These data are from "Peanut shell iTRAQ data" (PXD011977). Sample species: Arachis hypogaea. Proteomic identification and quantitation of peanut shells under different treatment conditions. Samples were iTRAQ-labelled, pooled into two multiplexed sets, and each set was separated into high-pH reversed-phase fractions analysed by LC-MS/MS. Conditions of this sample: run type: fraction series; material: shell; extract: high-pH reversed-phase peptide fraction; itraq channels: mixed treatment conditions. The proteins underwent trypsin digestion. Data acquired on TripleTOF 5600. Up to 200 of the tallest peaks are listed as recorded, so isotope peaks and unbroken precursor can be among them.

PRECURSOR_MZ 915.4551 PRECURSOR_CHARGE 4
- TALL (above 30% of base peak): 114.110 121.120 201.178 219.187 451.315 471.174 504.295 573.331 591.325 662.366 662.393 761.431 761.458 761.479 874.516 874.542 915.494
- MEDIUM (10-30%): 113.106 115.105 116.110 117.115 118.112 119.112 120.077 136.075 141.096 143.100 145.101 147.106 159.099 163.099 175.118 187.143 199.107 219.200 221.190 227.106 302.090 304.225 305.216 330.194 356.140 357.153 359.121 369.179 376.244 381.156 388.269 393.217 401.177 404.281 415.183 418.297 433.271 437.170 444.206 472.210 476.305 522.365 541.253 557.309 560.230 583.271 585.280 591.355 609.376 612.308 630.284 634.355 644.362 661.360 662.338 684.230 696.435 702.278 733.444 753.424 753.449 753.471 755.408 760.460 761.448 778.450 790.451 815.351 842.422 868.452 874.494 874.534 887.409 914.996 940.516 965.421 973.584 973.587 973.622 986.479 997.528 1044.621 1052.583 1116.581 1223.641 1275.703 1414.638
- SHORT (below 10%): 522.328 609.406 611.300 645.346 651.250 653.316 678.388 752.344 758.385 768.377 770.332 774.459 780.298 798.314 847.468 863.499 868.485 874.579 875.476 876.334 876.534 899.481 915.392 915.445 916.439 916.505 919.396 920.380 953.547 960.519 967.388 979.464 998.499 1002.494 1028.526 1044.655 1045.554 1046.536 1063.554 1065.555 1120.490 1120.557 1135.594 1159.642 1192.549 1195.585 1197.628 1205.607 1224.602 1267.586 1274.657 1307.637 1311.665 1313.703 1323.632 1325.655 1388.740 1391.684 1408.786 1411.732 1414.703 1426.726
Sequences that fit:
1. [iTRAQ8plex]-AGASAVLVADDIDENLITM[Oxidation]DTPEEDGSSAK[iTRAQ8plex] (90%)
Precursor error: -3.2 ppm | Matched intensity: 24% | Backbone bonds with an ion: 15 of 29 | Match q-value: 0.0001 | Observed mass: 3657.791 Da
Fragment ions:
| m/z | ion |
|---|---|
| 113.106 | reporter |
| 114.110 | reporter |
| 115.105 | reporter |
| 116.110 | reporter |
| 117.115 | reporter |
| 118.112 | reporter |
| 119.112 | reporter |
| 121.120 | reporter |
| 376.244 | b1 |
| 433.271 | b2 |
| 451.315 | y1 |
| 476.305 | a3 |
| 522.365 | y2 |
| 573.331 | b4-H2O |
| 609.376 | y3 |
| 612.308 | y9^2+ |
| 644.362 | b5-H2O |
| 662.366 | b5 |
| 733.444 | a6 |
| 753.449 | y5 |
| 761.448 | b6 |
| 868.452 | y6 |
| 874.534 | b7 |
| 973.587 | b8 |
| 997.528 | y7 |
| 1044.621 | b9 |
| 1159.642 | b10 |
| 1205.607 | y9-H2O |
| 1307.637 | y10-NH3 |